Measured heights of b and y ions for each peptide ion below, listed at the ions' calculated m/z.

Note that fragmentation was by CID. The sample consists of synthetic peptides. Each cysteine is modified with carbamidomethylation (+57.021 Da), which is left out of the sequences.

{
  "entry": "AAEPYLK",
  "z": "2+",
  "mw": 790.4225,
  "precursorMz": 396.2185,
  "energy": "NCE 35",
  "peakList": [[143.081, 360, "b2"], [147.113, 80, "y1"], [260.197, 24, "y2"], [272.124, 173, "b3"], [325.181, 61, "y5++"], [360.700, 55, "y6++"], [369.177, 3, "b4"], [423.260, 7, "y3"], [520.313, 659, "y4"], [532.240, 8, "b5"], [645.324, 105, "b6"], [649.356, 999, "y5"], [720.393, 65, "y6"]]
}

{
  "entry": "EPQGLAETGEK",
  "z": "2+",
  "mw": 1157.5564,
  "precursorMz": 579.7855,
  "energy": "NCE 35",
  "peakList": [[227.103, 1, "b2"], [276.155, 8, "y2"], [282.137, 4, "y5++"], [317.656, 1, "y6++"], [333.177, 40, "y3"], [355.161, 3, "b3"], [374.198, 1, "y7++"], [412.183, 1, "b4"], [434.225, 120, "y4"], [466.738, 134, "y9++"], [515.264, 4, "y10++"], [525.267, 6, "b5"], [563.267, 257, "y5"], [596.304, 3, "b6"], [634.304, 999, "y6"], [725.346, 6, "b7"], [747.388, 34, "y7"], [804.410, 142, "y8"], [826.394, 1, "b8"], [932.468, 13, "y9"], [1012.458, 2, "b10"]]
}

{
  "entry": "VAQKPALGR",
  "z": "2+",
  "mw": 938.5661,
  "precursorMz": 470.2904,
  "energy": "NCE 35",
  "peakList": [[171.113, 53, "b2"], [175.119, 11, "y1"], [214.137, 1, "b4++"], [232.140, 21, "y2"], [257.161, 46, "y5++"], [298.182, 2, "b6++"], [299.171, 139, "b3"], [321.208, 28, "y6++"], [345.224, 10, "y3"], [383.235, 3, "b8++"], [385.238, 81, "y7++"], [416.262, 22, "y4"], [420.756, 255, "y8++"], [427.266, 34, "b4"], [513.314, 999, "y5"], [524.319, 8, "b5"], [595.356, 7, "b6"], [641.409, 237, "y6"], [708.440, 12, "b7"], [765.462, 10, "b8"], [769.468, 71, "y7"], [840.505, 5, "y8"]]
}

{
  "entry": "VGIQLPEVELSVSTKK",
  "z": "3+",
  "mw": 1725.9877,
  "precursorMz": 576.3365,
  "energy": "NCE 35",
  "peakList": [[232.147, 1, "y4++"], [270.181, 42, "b3"], [275.208, 1, "y2"], [325.198, 2, "y6++"], [376.255, 4, "y3"], [398.240, 41, "b4"], [446.261, 5, "y8++"], [463.287, 13, "y4"], [495.795, 11, "y9++"], [511.324, 51, "b5"], [560.316, 7, "y10++"], [562.356, 19, "y5"], [608.843, 424, "y11++"], [649.388, 24, "y6"], [665.385, 613, "y12++"], [729.414, 999, "y13++"], [737.419, 13, "b7"], [762.472, 15, "y7"], [785.956, 237, "y14++"], [790.948, 3, "b15++"], [814.467, 758, "y15++"], [836.488, 7, "b8"], [891.515, 9, "y8"], [965.530, 17, "b9"], [990.583, 4, "y9"], [1078.614, 1, "b10"], [1119.626, 1, "y10"], [1165.646, 2, "b11"], [1216.678, 21, "y11"], [1264.715, 1, "b12"], [1452.794, 1, "b14"]]
}

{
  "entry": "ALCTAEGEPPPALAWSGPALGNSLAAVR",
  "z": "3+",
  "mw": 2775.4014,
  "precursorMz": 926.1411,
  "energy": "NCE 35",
  "peakList": [[274.187, 12, "y2"], [345.159, 60, "b3"], [345.224, 60, "y3"], [394.225, 16, "y8++"], [416.262, 94, "y4"], [446.207, 22, "b4"], [486.285, 76, "y10++"], [517.244, 70, "b5"], [534.812, 107, "y11++"], [563.322, 137, "y12++"], [616.378, 74, "y6"], [646.286, 93, "b6"], [699.878, 98, "y14++"], [703.308, 49, "b7"], [730.421, 182, "y7"], [735.397, 131, "y15++"], [787.442, 510, "y8"], [791.939, 140, "y16++"], [827.457, 133, "y17++"], [832.351, 863, "b8"], [875.984, 140, "y18++"], [900.526, 181, "y9"], [973.036, 999, "y20++"], [1026.456, 166, "b10"], [1037.558, 126, "y21++"], [1066.068, 143, "y22++"], [1068.616, 233, "y11"], [1123.509, 47, "b11"], [1125.637, 340, "y12"], [1130.590, 102, "y23++"], [1166.108, 130, "y24++"], [1194.546, 93, "b12"], [1212.670, 168, "y13"], [1216.632, 180, "y25++"], [1296.647, 75, "y26++"], [1307.630, 85, "b13"], [1378.667, 172, "b14"], [1398.749, 58, "y14"], [1469.786, 28, "y15"], [1564.746, 21, "b15"], [1582.870, 8, "y16"], [1651.778, 53, "b16"], [1708.800, 79, "b17"], [1876.890, 26, "b19"]]
}

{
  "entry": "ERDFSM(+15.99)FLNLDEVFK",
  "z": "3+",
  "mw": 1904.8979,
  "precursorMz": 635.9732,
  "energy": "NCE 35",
  "peakList": [[197.128, 1, "y3++"], [201.093, 3, "b3++"], [286.151, 13, "b2"], [294.181, 90, "y2"], [318.143, 3, "b5++"], [319.163, 3, "y5++"], [375.705, 19, "y6++"], [391.661, 28, "b6++"], [393.250, 46, "y3"], [401.178, 14, "b3"], [432.727, 111, "y7++"], [465.195, 255, "b7++"], [489.269, 60, "y8++"], [521.737, 495, "b8++"], [522.292, 406, "y4"], [548.246, 32, "b4"], [562.803, 63, "y9++"], [578.758, 171, "b9++"], [636.321, 1, "y10++"], [637.319, 3, "y5"], [679.837, 13, "y11++"], [692.814, 35, "b11++"], [750.403, 301, "y6"], [753.371, 8, "y12++"], [757.335, 63, "b12++"], [782.314, 106, "b6"], [806.869, 130, "b13++"], [810.884, 9, "y13++"], [864.446, 999, "y7"], [880.403, 197, "b14++"], [888.935, 12, "y14++"], [929.382, 214, "b7"], [977.530, 98, "y8"], [1042.466, 70, "b8"], [1124.599, 50, "y9"], [1156.509, 17, "b9"], [1269.593, 1, "b10"], [1271.634, 1, "y10"], [1384.620, 1, "b11"], [1513.663, 1, "b12"], [1612.731, 1, "b13"]]
}

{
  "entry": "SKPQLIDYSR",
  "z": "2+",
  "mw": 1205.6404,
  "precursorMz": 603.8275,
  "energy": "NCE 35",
  "peakList": [[175.119, 2, "y1"], [216.134, 75, "b2"], [262.151, 7, "y2"], [277.668, 1, "b5++"], [313.187, 2, "b3"], [327.166, 4, "y5++"], [334.211, 1, "b6++"], [391.724, 1, "b7++"], [425.214, 161, "y3"], [441.246, 2, "b4"], [447.738, 3, "y7++"], [473.256, 1, "b8++"], [496.264, 999, "y8++"], [516.772, 1, "b9++"], [540.241, 69, "y4"], [554.330, 15, "b5"], [560.311, 22, "y9++"], [653.325, 93, "y5"], [667.414, 23, "b6"], [766.409, 117, "y6"], [782.441, 90, "b7"], [894.468, 30, "y7"], [945.504, 4, "b8"], [991.521, 718, "y8"], [1032.536, 6, "b9"]]
}

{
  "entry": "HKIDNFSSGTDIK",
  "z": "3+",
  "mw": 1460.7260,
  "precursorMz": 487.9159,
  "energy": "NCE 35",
  "peakList": [[147.113, 28, "y1"], [190.126, 1, "b3++"], [238.639, 3, "y4++"], [247.640, 13, "b4++"], [260.197, 503, "y2"], [266.161, 21, "b2"], [267.150, 5, "y5++"], [304.661, 11, "b5++"], [310.666, 12, "y6++"], [354.182, 25, "y7++"], [375.224, 7, "y3"], [378.195, 94, "b6++"], [379.245, 25, "b3"], [421.711, 116, "b7++"], [427.716, 28, "y8++"], [465.227, 31, "b8++"], [476.271, 401, "y4"], [493.738, 3, "b9++"], [494.272, 42, "b4"], [533.293, 168, "y5"], [542.251, 2, "y10++"], [544.262, 12, "b10++"], [598.793, 24, "y11++"], [601.775, 999, "b11++"], [608.315, 37, "b5"], [620.325, 423, "y6"], [658.318, 55, "b12++"], [662.841, 23, "y12++"], [707.357, 436, "y7"], [755.383, 45, "b6"], [842.416, 22, "b7"], [854.425, 21, "y8"], [929.448, 2, "b8"], [968.468, 7, "y9"], [986.469, 1, "b9"], [1083.495, 1, "y10"], [1202.544, 1, "b11"]]
}

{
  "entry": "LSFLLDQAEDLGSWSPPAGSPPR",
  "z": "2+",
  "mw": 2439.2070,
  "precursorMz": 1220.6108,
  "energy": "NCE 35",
  "peakList": [[369.224, 47, "y3"], [456.257, 15, "y4"], [461.276, 4, "b4"], [513.278, 42, "y5"], [574.360, 7, "b5"], [584.315, 4, "y6"], [598.296, 1, "y12++"], [681.368, 45, "y7"], [689.387, 7, "b6"], [712.352, 1, "y14++"], [778.421, 999, "y8"], [812.392, 2, "y16++"], [817.445, 13, "b7"], [865.453, 489, "y9"], [876.421, 2, "y17++"], [888.483, 24, "b8"], [933.935, 3, "y18++"], [990.477, 2, "y19++"], [1017.525, 21, "b9"], [1047.019, 11, "y20++"], [1051.532, 134, "y10"], [1120.553, 18, "y21++"], [1132.552, 60, "b10"], [1138.564, 116, "y11"], [1195.585, 266, "y12"], [1245.636, 72, "b11"], [1302.658, 46, "b12"], [1308.670, 56, "y13"], [1389.690, 58, "b13"], [1423.696, 73, "y14"], [1552.739, 67, "y15"], [1575.769, 151, "b14"], [1623.776, 48, "y16"], [1662.801, 318, "b15"], [1751.835, 22, "y17"], [1759.854, 7, "b16"], [1856.906, 1, "b17"], [1866.862, 25, "y18"], [1927.944, 29, "b18"], [1979.946, 3, "y19"], [1984.965, 10, "b19"]]
}

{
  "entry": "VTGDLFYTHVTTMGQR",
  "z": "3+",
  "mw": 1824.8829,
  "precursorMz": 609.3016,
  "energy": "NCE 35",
  "peakList": [[175.119, 2, "y1"], [180.603, 1, "y3++"], [201.123, 40, "b2"], [246.123, 1, "y4++"], [258.145, 2, "b3"], [296.647, 4, "y5++"], [303.178, 3, "y2"], [347.171, 2, "y6++"], [360.199, 22, "y3"], [373.172, 19, "b4"], [465.235, 22, "y8++"], [486.256, 31, "b5"], [491.239, 18, "y4"], [515.759, 33, "y9++"], [517.751, 17, "b9++"], [567.285, 23, "b10++"], [592.287, 82, "y5"], [597.290, 124, "y10++"], [617.809, 4, "b11++"], [633.324, 28, "b6"], [668.333, 7, "b12++"], [670.824, 104, "y11++"], [693.335, 49, "y6"], [727.366, 131, "y12++"], [733.853, 42, "b13++"], [762.364, 13, "b14++"], [784.880, 36, "y13++"], [792.403, 29, "y7"], [796.388, 7, "b7"], [813.391, 999, "y14++"], [826.393, 20, "b15++"], [863.914, 310, "y15++"], [897.435, 2, "b8"], [929.462, 6, "y8"], [1030.510, 4, "y9"], [1034.494, 6, "b9"], [1133.563, 2, "b10"], [1193.573, 1, "y10"], [1335.658, 1, "b12"]]
}